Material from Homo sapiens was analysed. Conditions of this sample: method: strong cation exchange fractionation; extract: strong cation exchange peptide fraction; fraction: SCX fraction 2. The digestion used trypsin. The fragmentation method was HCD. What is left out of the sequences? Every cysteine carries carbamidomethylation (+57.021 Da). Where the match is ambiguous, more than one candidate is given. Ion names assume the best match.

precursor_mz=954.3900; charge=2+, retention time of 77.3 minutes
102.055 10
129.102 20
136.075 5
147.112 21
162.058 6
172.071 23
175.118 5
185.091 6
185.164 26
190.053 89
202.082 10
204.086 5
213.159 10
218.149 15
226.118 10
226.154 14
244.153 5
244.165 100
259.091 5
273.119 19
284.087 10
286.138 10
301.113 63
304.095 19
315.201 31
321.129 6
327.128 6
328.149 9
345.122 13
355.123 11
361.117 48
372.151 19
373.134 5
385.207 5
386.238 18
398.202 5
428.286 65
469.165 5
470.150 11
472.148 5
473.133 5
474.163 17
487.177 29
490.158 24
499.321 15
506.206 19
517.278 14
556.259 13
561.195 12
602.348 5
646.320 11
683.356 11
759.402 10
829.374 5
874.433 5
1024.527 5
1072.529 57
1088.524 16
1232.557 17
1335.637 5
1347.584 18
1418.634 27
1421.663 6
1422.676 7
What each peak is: y1 +K at 147.112, y2 +P at 244.165, y3 +A at 315.201, y4 +A at 386.238, y5 +M at 517.278, y6 +E at 646.320, y7 +L at 759.402, y8 +D at 874.433, y10 +PT at 1072.529, y11 +C at 1232.557, y12 +D at 1347.584, y13 +A at 1418.634, b1 +[Acetyl]-M[Oxidation] at 190.053, b2 +N at 304.095, b3 +G at 361.117, b4 +E at 490.158, b5 +A at 561.195, y1-H2O at 129.102, y2-H2O at 226.154, b4-H2O at 472.148, b4-NH3 at 473.133, a1 at 162.058, NG internal at 172.071, NGE internal at 301.113, NGEA internal at 372.151, GEAD internal at 373.134, DCPT internal at 474.163, PTDLE internal at 556.259, immonium E at 102.055
What it could be:
* [Acetyl]-M[Oxidation]NGEADCPTDLEMAAPK (confidence 0.99)
Share of listed intensity explained: 64%; Bond coverage: 15 of 16; Protein match: Nucleolar transcription factor 1 (UBTF, P17480); Precursor neutral mass: 1906.765 Da; Order not shown by the fragments: P8-T9